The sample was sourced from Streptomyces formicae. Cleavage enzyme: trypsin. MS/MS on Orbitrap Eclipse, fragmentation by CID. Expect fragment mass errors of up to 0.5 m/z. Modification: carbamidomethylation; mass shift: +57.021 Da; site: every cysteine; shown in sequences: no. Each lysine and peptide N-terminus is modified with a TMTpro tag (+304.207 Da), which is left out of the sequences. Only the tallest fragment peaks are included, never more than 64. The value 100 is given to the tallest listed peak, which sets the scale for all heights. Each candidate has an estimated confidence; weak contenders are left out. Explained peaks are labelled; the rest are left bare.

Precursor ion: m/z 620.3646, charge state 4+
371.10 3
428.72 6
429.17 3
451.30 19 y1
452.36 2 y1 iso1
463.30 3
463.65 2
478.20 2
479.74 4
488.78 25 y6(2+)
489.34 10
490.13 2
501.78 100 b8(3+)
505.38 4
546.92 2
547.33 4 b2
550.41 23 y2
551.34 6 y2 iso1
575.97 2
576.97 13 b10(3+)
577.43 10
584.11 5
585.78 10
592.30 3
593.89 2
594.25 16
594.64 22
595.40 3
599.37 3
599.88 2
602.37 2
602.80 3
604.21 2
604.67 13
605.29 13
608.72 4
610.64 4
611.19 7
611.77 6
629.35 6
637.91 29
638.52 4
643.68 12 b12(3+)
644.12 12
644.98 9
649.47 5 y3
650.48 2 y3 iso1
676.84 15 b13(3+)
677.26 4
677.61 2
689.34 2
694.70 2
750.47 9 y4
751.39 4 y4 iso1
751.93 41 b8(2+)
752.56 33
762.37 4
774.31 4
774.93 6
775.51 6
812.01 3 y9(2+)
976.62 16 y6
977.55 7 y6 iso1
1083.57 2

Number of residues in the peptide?
The peptide is 14 residues long.

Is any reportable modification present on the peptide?
None.

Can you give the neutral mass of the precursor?
The neutral mass is 2477.429 Da, from (m/z − 1.00728) × 4.

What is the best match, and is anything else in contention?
{"IEGHDVKDPETVVK": 0.99}

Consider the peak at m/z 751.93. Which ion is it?
The signal at m/z 751.93 is annotated b8(2+): the first 8 residues (IEGHDVKD), charge 2+.

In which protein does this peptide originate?
Elongation factor G (fusA, A0A291QDD4), residues 300 to 313.